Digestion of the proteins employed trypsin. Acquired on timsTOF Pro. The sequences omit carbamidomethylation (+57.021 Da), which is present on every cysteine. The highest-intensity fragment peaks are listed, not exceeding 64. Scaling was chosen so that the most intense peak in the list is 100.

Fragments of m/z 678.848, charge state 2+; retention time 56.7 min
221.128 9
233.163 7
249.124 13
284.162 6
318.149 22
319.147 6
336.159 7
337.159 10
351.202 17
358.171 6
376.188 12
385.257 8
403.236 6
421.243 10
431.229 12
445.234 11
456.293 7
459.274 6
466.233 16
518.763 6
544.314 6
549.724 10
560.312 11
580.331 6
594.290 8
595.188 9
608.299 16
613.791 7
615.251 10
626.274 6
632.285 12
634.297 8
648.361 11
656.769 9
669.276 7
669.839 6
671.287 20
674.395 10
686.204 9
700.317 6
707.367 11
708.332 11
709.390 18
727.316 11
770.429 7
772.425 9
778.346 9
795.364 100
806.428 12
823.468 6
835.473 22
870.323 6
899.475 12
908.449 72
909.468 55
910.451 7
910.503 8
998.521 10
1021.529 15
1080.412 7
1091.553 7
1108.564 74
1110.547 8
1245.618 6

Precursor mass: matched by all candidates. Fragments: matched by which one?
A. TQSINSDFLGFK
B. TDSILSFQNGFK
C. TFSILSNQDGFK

Choice C, TFSILSNQDGFK.

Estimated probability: 99%
Marked peaks: y7 at 795.36, y10 at 1108.56, y8 at 908.45, b3-H2O at 318.15, y3 at 351.20, y4 at 466.23, y9 at 1021.53, b2 at 249.12, b4-H2O at 431.23, y6 at 708.33, a2 at 221.13, y7-NH3 at 778.35, y5 at 594.29, b3 at 336.16, b5-H2O at 544.31, prec-H2O^2 at 669.84